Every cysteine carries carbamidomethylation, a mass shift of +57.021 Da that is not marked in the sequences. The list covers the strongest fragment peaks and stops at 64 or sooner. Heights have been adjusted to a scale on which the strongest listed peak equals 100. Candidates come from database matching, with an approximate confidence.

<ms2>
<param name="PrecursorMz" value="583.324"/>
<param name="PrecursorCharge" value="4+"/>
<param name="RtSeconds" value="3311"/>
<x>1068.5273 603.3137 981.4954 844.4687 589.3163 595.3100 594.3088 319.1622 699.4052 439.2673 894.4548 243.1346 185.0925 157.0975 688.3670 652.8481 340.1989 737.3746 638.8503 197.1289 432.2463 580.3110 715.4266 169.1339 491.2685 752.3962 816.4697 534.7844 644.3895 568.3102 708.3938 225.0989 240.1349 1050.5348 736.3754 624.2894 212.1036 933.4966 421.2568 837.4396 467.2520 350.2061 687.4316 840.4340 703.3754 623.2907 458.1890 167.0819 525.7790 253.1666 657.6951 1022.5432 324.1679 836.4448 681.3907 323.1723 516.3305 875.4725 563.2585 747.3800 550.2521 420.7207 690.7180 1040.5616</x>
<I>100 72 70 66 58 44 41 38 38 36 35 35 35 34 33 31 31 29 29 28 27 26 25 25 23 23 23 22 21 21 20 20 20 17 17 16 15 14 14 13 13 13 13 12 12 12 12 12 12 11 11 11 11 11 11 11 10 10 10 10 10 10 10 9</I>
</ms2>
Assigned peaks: y2-H2O 243.1346; b2-NH3 253.1666; SHV internal 324.1679; KPN internal 340.1989; y6++ 350.2061; PNKV internal 439.2673; b9++ 491.2685; b4 516.3305; b10-H2O++ 525.7790; b10++ 534.7844; PNKVE internal 568.3102; b11-H2O++ 594.3088; b11++ 603.3137; b6 644.3895; b12++ 652.8481; b18+++ 657.6951; y6-H2O 681.3907; a7 687.4316; b13++ 688.3670; b19+++ 690.7180; y6 699.4052; b7 715.4266; b14++ 752.3962; a8 816.4697; b8 844.4687; y19-NH3++ 1022.5432
Suggested sequence: LRVFAGAEHSHVAQKPNKVEL (very strong)
Mods: none
Elemental formula: C104H168N32O29
Calculated monoisotopic mass: 2329.2655 Da
Source protein: Large ribosomal subunit protein uL13 (rplM, D5R9X0)
Protein positions: 124-144
Species: Fusobacterium nucleatum
Neutral mass: 2329.267 Da

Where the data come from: The sample material stems from Fusobacterium nucleatum subsp. nucleatum ATCC 23726. The study maps transcript 5' and 3' ends in Fusobacterium nucleatum and characterises FoxJ, a sigma E-dependent small RNA. Proteomics compared cells overexpressing FoxJ from a plasmid with empty-plasmid controls, by analysis of an excised SDS gel band and by label-free total proteome analysis. Experimental condition: strain: ATCC 23726; material: cells; genome: NZ_CP028109.1. The sample was digested using trypsin. The instrument was Orbitrap Fusion, and the fragmentation method was HCD.